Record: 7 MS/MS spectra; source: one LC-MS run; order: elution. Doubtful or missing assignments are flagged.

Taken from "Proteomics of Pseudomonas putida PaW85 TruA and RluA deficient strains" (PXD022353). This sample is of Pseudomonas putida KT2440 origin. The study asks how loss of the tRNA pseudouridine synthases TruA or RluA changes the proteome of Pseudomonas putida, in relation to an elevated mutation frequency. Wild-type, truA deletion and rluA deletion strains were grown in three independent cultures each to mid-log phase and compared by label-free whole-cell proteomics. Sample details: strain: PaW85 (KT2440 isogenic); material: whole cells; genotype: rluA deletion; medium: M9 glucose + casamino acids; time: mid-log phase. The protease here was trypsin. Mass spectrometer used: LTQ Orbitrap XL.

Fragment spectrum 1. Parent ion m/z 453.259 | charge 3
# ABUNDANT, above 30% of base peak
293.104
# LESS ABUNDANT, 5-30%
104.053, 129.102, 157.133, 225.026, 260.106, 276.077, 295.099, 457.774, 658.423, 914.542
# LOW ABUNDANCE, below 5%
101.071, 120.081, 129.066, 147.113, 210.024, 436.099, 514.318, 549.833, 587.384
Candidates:
1. AGMAIGAQAGAALKK | 99%
Bond coverage: 7 of 14 | Protein: NAD+-dependent succinate semialdehyde dehydrogenase (sad-II, Q88I50) | Location: 215-229 | Order not shown by the fragments: A1-G2, G6-Q8, G10-K14
Annotation:
y1 147.11
y6 587.38
y7 658.42
y10 914.54
y10++ 457.77
y11++ 514.32
y12++ 549.83
b2 129.07
b3 260.11
y1-H2O 129.10
a2 101.07
Imm-M 104.05

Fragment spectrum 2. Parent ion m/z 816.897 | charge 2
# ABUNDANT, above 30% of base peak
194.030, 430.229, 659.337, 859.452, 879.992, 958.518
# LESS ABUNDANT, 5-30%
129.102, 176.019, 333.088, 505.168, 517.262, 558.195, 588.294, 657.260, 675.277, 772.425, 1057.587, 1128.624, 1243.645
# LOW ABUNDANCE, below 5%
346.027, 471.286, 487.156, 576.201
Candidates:
1. ATGC(cam)DAVVSLAASPGEK | 99%
Bond coverage: 10 of 16 | Protein: Glycosyl transferase, group 2 family protein (PP_1793, Q88LY3) | Location: 806-822 | Order not shown by the fragments: A1-C4, P14-K17
Annotation:
y4 430.23
y5 517.26
y6 588.29
y7 659.34
y8 772.43
y9 859.45
y10 958.52
y11 1057.59
y12 1128.62
y13 1243.65
b5 505.17
b6 576.20
b7 675.28
y1-H2O 129.10
b5-H2O 487.16
b6-H2O 558.20
b7-H2O 657.26
GC(cam)D internal 333.09

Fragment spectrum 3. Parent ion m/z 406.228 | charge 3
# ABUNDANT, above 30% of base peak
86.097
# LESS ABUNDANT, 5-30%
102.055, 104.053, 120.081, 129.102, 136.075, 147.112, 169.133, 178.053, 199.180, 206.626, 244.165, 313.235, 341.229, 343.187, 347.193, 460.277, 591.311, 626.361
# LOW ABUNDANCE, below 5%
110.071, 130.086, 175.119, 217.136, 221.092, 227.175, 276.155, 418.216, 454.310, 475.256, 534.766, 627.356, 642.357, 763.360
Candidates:
1. RALLGDMLAEK | 70%
2. RALLGDMIAEK | 30%
Annotation under the best match:
y1 147.11
y2 276.16
y3 347.19
y4 460.28
y5 591.31
y7 763.36
b3 341.23
b4 454.31
b6 626.36
y1-H2O 129.10
y1-NH3 130.09
a3 313.24
LL-CO internal 199.18
LL internal 227.18
Imm-L/I 86.10
Imm-E 102.06
Imm-M 104.05

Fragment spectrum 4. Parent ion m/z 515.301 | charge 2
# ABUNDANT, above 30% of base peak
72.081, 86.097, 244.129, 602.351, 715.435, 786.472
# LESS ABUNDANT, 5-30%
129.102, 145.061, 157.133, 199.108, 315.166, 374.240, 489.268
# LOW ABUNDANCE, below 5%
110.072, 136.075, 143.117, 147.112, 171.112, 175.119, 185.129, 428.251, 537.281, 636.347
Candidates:
1. SGVAILDGGLK | 99%
Bond coverage: 7 of 10 | Protein: 3-mercaptopyruvate sulfurtransferase (sseA, Q88CR2) | Location: 117-127 | Order not shown by the fragments: S1-G2, G8-L10
Annotation:
y1 147.11
y4 374.24
y5 489.27
y6 602.35
y7 715.44
y8 786.47
b2 145.06
b3 244.13
b4 315.17
b5 428.25
y1-H2O 129.10
VA-CO internal 143.12
AI-CO internal 157.13
VA internal 171.11
AI internal 185.13
Imm-V 72.08
Imm-L/I 86.10

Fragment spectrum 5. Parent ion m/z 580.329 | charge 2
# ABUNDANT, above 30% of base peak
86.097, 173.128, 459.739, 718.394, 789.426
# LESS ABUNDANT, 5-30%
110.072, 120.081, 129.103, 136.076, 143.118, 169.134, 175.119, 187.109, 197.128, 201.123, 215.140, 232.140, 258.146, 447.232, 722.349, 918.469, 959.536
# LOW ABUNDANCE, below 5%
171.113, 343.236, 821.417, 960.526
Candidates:
1. SLGIAPTMLTR | 99%
Bond coverage: 5 of 10 | Protein: HTH hxlR-type domain-containing protein (PP_2987, Q88IL2) | Location: 45-55 | Order not shown by the fragments: S1-L2, P6-T10
Annotation:
y1 175.12
y6 718.39
y7 789.43
y9 959.54
b2 201.12
b3 258.15
a2 173.13
LG-CO internal 143.12
LG internal 171.11
LT-H2O internal 197.13
LT internal 215.14
Imm-L/I 86.10

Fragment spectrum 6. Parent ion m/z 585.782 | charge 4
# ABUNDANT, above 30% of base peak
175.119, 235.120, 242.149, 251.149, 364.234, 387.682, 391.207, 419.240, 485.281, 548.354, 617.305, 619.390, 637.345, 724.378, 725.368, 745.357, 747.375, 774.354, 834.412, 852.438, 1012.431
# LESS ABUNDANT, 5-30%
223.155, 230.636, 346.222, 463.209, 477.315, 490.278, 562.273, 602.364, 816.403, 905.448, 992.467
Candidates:
1. RFSPEQFAFTHTDDLEPFR | 90%
Bond coverage: 6 of 18 | Protein: endopeptidase La (PP_0680, Q88Q18) | Location: 19-37 | Order not shown by the fragments: R1-S3, P4-E5, F7-H11, T12-E16, P17-F18
Annotation:
y1 175.12
y3 419.24
y8 992.47
b3 391.21
b5 617.31
b6 745.36
b13-NH3++ 774.35
Another precursor seems to contribute: RGASIFDSAQSFAMIR (3+, m/z 586.30): b5 485.28, y4 490.28, y5 637.35, y6 724.38, b7 747.38, b8 834.41, y7 852.44, b9 905.45

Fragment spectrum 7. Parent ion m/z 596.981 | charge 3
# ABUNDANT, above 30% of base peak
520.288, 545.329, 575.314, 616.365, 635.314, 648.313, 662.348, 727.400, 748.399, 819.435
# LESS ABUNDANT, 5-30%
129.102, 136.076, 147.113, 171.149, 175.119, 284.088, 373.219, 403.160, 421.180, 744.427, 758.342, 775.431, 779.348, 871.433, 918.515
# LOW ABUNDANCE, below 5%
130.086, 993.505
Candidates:
1. SAC(cam)QTPLIVALDFPTR | 75%
2. SAC(cam)QTPIIVALDFPTR | 25%
Annotation under the best match:
y1 175.12
y3 373.22
y4 520.29
y5 635.31
y6 748.40
y7 819.44
b8 871.43
y13-NH3++ 727.40